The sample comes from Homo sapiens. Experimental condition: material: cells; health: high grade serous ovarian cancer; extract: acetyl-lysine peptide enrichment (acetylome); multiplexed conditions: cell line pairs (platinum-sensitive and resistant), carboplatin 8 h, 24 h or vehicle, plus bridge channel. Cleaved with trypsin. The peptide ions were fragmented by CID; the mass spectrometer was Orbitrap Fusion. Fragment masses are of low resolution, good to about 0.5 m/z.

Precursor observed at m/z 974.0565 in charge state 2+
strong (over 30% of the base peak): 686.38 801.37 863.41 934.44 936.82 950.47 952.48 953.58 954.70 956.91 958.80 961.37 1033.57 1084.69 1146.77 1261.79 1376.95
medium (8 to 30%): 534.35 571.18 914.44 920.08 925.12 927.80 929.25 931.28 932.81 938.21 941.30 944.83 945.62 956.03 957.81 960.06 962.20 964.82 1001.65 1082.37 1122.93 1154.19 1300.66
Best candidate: [TMT6plex]-DLLDDLK[Acetyl]SELTGK[TMT6plex] (99%)
Precursor mass error: +0.3 ppm
Explained intensity: 43%
Protein: Annexin A5 (ANXA5, P08758)
Residues: 64-76
Protein's organism: Homo sapiens
Residues whose order the peaks leave open: D1-L3, S8-E9, T11-K13
Labelled peaks:
  534.35 y3
  571.18 b3
  686.38 b4
  801.37 b5
  863.41 y6
  914.44 b6
  964.82 precursor-H2O++
  1033.57 y7
  1084.69 b7
  1146.77 y8
  1261.79 y9
  1300.66 b9
  1376.95 y10